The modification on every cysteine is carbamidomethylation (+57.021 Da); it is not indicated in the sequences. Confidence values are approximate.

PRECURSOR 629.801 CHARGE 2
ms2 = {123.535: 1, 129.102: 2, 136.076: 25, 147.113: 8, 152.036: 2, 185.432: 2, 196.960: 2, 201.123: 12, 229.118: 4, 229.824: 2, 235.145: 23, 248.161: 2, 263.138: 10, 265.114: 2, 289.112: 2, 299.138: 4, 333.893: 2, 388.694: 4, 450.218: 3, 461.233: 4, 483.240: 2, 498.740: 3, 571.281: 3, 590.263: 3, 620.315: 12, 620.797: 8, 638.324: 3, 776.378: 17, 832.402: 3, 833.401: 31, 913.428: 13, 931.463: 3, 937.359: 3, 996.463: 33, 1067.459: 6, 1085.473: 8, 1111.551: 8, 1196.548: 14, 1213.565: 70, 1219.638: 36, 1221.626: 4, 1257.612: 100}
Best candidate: VYYGPTQSESK
Reliability: 0.99
Next best: none
Modifications: none | Elemental formula: C56H83N13O20 | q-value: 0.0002 | Measured neutral mass: 1257.587 Da
Labelled peaks: 129.10 = y1-H2O, 136.08 = Imm-Y, 147.11 = y1, 235.15 = a2, 263.14 = b2, 388.69 = y7^2, 450.22 = y4, 498.74 = y9^2, 620.80 = parent-H2O^2, 776.38 = y7, 833.40 = y8, 996.46 = y9

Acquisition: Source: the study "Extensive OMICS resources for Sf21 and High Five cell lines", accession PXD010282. Species in the dataset: Spodoptera frugiperda and Trichoplusia ni. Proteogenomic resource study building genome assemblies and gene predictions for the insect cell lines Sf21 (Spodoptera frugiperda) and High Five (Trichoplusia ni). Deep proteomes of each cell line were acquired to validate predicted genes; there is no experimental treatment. Sample details: strain: High Five; material: cells; extract: tryptic peptides, high pH reversed-phase prefractionated; method: MaxQuant Andromeda peak list, HCD FTMS. Digestion enzyme: trypsin. Fragment peaks have been charge-reduced to 1+ wherever their charge could be determined.